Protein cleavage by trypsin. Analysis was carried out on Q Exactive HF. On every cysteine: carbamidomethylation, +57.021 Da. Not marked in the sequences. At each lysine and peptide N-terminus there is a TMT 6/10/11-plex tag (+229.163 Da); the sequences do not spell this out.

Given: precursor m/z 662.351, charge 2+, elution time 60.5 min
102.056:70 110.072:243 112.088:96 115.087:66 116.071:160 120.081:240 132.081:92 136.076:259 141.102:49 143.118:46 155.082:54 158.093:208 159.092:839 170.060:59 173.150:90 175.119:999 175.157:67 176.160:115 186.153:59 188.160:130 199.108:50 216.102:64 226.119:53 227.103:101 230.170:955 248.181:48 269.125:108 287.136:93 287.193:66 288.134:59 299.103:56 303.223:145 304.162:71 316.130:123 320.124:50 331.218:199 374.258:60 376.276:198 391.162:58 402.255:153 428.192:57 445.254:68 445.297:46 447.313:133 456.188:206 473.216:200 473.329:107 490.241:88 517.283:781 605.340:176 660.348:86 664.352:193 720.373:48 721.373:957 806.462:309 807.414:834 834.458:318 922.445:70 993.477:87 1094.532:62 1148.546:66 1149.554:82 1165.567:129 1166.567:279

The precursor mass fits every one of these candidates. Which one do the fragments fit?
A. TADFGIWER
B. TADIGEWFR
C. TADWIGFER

TADFGIWER, choice A. The counts of b and y ions that match are 13 for A, 7 for B and 8 for C.

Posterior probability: 99%
Peak identities:
  175.119 y1
  304.162 y2
  490.241 y3
  660.348 y5
  807.414 y6
  922.445 y7
  993.477 y8
  331.218 b1
  402.255 b2
  517.283 b3
  664.352 b4
  721.373 b5
  834.458 b6
  158.093 y1-NH3
  287.136 y2-NH3
  473.216 y3-NH3
  303.223 a1
  374.258 a2
  806.462 a6
  288.134 int. WE-CO
  316.130 int. WE
  320.124 int. DFG
  391.162 int. ADFG
  102.056 imm E
  112.088 imm R-NH3
  120.081 imm F
  159.092 imm W
  230.170 cleaved tag